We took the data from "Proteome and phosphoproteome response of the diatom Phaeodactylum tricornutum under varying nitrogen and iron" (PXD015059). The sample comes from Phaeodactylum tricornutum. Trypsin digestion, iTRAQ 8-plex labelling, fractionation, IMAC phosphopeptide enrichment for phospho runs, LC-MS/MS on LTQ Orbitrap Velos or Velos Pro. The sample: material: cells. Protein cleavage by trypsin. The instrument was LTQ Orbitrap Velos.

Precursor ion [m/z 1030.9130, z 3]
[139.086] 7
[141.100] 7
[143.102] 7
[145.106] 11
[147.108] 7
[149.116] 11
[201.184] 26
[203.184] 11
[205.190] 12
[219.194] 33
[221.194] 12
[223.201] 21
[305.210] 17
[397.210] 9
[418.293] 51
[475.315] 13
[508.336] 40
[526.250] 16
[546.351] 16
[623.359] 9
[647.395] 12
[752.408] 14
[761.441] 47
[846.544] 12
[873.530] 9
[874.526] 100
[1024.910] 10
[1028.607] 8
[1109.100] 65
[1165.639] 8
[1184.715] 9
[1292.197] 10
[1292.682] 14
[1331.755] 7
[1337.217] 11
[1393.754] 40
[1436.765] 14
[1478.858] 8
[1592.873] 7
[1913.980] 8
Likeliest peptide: [+304.2054]-LGATNIPGIEEVNFFK[+304.2054]EDGK[+304.2054]
Estimated probability: 0.99
Other candidates: n/a
Mods: an iTRAQ 8-plex tag on the N-terminus, an iTRAQ 8-plex tag on K16 and an iTRAQ 8-plex tag on K20
Theoretical neutral mass: 3089.7165 Da
Share of listed intensity explained: 64%
Backbone bonds with an ion: 14 of 19
From protein: Nascent polypeptide-associated complex subunit beta (PTTT1_LOCUS26078, A0A8J9X4J6)
Residues: 45-64
Organism: Phaeodactylum tricornutum
Explained peaks:
[139.086] 7 ?
[141.100] 7 ?
[143.102] 7 ?
[145.106] 11 ?
[147.108] 7 ?
[149.116] 11 ?
[201.184] 26 ?
[203.184] 11 ?
[205.190] 12 ?
[219.194] 33 ?
[221.194] 12 ?
[223.201] 21 ?
[305.210] 17 intact tag
[397.210] 9 ?
[418.293] 51 b1
[475.315] 13 b2
[508.336] 40 y2
[526.250] 16 PGIEE internal
[546.351] 16 b3
[623.359] 9 y3
[647.395] 12 b4
[752.408] 14 y4
[761.441] 47 b5
[846.544] 12 ?
[873.530] 9 ?
[874.526] 100 b6
[1024.910] 10 precursor-18^3
[1028.607] 8 b8
[1109.100] 65 y14^2
[1165.639] 8 y15^2
[1184.715] 9 y5
[1292.197] 10 b18^2
[1292.682] 14 ?
[1331.755] 7 y6
[1337.217] 11 y19^2
[1393.754] 40 ?
[1436.765] 14 ?
[1478.858] 8 y7
[1592.873] 7 y8
[1913.980] 8 ?